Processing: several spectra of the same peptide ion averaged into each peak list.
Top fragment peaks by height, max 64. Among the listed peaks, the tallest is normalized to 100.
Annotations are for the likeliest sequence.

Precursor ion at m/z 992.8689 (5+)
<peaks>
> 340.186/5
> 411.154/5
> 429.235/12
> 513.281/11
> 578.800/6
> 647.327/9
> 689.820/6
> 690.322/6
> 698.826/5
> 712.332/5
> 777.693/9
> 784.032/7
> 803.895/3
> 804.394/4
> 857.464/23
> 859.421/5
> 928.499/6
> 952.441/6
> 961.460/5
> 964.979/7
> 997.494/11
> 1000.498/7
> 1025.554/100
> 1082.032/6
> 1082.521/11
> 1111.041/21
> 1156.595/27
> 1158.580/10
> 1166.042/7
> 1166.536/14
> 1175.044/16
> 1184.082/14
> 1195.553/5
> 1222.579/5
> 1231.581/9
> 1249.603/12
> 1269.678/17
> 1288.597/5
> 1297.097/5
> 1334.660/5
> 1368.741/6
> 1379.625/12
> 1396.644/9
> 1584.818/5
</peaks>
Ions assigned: int. PLE 340.19; b4-NH3 411.15; y7^2 429.24; y9^2 513.28; y10^2 578.80; y5 647.33; b13-H2O^2 689.82; b13-H2O^2 iso1 690.32; b13^2 698.83; b15^2 803.90; b15^2 iso1 804.39; y7 857.46; y8 928.50; b18-NH3^2 952.44; y9 1025.55; y20^2 1111.04; y10 1156.60; b23-H2O^2 1166.04; b23-NH3^2 1166.54; b23^2 1175.04; b24-H2O^2 1222.58; b24^2 1231.58; y11 1269.68; b25-NH3^2 1288.60; b25^2 1297.10; y12 1368.74; b13-NH3 1379.63; b13 1396.64; y14 1584.82
Best hit: QSPDINQGVDRADPLEQGAGDQGLMFGYATN[Deamidated]ETDVLMPAPITYAHR (65%); else QSPDIN[Deamidated]QGVDRADPLEQGAGDQGLMFGYATNETDVLMPAPITYAHR (25%)
Same sequence; the site is what is uncertain.
Source protein: S-adenosylmethionine synthase (metK, P0A817)

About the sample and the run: The sample was prepared from Escherichia coli. The spectra were recorded with HCD fragmentation.